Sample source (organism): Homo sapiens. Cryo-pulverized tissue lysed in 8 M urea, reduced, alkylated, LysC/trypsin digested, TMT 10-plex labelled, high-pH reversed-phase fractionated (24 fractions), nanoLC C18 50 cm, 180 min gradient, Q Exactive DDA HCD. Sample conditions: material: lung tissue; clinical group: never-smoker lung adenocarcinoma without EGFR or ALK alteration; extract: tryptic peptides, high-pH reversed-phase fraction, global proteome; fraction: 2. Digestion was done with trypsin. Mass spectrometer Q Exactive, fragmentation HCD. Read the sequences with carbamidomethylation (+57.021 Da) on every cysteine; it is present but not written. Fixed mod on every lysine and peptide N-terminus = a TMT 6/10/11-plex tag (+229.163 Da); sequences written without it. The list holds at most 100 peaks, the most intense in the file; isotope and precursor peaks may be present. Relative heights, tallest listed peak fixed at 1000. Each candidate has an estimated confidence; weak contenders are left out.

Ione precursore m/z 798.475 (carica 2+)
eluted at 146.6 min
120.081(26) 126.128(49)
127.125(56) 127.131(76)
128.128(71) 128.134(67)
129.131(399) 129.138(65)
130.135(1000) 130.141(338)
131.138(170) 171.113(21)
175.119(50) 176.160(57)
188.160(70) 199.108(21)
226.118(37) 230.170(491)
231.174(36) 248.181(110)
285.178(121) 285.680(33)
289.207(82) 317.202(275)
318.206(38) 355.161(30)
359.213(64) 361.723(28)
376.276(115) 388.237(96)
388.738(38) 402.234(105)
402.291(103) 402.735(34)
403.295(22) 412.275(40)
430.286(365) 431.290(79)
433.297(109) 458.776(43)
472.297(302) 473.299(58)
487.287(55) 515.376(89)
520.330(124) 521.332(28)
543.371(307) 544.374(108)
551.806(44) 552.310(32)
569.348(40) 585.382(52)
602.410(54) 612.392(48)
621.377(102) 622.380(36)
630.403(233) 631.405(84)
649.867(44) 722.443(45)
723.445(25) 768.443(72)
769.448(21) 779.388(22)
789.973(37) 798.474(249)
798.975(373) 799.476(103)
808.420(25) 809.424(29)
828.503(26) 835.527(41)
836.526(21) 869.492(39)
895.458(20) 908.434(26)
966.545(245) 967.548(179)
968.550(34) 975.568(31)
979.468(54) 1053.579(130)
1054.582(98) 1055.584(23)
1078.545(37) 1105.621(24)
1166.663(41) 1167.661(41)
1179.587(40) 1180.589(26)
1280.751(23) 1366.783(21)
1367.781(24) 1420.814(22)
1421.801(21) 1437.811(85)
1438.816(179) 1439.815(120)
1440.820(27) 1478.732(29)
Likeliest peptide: SLLSPTFTSGK
Confidence: very high, 99%
Alternatives: none
PTMs: only the fixed ones
Share of listed intensity explained: 73%
Cleavages seen: 10 of 10
Identified fragments: 376.276: y1 | 433.297: y2 | 520.330: y3 | 621.377: y4 | 768.443: y5 | 869.492: y6 | 966.545: y7 | 1053.579: y8 | 1166.663: y9 | 317.202: b1 | 430.286: b2 | 543.371: b3 | 630.403: b4 | 828.503: b6 | 975.568: b7 | 412.275: b2-18 | 612.392: b4-18 | 289.207: a1 | 402.291: a2 | 515.376: a3 | 602.410: a4 | 798.474: precursor^2+ | 171.113: int(PT-28) | 199.108: int(PT) | 120.081: immonium F | 230.170: tag ion | 126.128: reporter | 127.125: reporter | 127.131: reporter | 128.128: reporter | 128.134: reporter | 129.131: reporter | 129.138: reporter | 130.135: reporter | 130.141: reporter | 131.138: reporter | 231.174: tag ion isotope | 318.206: b1 isotope | 403.295: a2 isotope | 431.290: b2 isotope | 521.332: y3 isotope | 544.374: b3 isotope | 622.380: y4 isotope | 631.405: b4 isotope | 769.448: y5 isotope | 798.975: precursor^2+ isotope | 799.476: precursor^2+ 2nd isotope | 967.548: y7 isotope | 968.550: y7 2nd isotope | 1054.582: y8 isotope | 1055.584: y8 2nd isotope | 1167.661: y9 isotope